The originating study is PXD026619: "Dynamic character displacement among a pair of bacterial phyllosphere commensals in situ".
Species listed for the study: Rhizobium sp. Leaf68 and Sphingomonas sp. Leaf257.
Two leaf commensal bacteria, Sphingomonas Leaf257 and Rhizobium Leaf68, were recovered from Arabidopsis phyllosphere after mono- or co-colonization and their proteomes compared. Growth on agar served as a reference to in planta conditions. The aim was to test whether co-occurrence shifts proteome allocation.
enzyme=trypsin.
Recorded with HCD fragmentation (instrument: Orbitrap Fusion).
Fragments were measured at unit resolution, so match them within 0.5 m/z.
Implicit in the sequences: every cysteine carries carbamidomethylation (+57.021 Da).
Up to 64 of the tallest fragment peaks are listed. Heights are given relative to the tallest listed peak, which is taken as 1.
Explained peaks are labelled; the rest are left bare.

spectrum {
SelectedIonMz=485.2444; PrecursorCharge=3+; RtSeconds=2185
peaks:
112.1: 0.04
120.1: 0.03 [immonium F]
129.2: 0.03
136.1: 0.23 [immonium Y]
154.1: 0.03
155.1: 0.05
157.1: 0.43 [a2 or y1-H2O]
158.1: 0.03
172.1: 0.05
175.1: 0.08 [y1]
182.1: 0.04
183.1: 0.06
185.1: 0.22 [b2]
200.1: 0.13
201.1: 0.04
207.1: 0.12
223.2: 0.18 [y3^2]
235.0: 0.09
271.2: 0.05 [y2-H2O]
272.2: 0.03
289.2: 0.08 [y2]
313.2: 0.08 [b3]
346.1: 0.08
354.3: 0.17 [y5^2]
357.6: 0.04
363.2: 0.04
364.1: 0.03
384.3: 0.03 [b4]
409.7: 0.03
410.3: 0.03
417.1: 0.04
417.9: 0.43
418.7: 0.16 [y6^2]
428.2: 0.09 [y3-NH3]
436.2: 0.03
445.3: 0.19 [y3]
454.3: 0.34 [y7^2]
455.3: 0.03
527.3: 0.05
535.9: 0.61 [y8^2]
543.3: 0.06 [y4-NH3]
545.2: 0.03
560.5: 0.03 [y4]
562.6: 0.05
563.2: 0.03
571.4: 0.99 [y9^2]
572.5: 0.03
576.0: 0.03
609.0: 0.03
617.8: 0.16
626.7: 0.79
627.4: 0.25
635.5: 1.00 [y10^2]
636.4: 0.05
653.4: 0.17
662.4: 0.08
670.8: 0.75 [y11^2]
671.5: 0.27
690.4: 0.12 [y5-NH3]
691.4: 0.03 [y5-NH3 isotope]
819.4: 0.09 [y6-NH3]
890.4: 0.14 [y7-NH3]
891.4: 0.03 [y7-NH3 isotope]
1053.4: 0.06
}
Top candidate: LAQAYAEFDRNR (confidence 99%)
PTMs: none
Precursor mass error: +0.3 ppm
Bonds covered: 11 of 11
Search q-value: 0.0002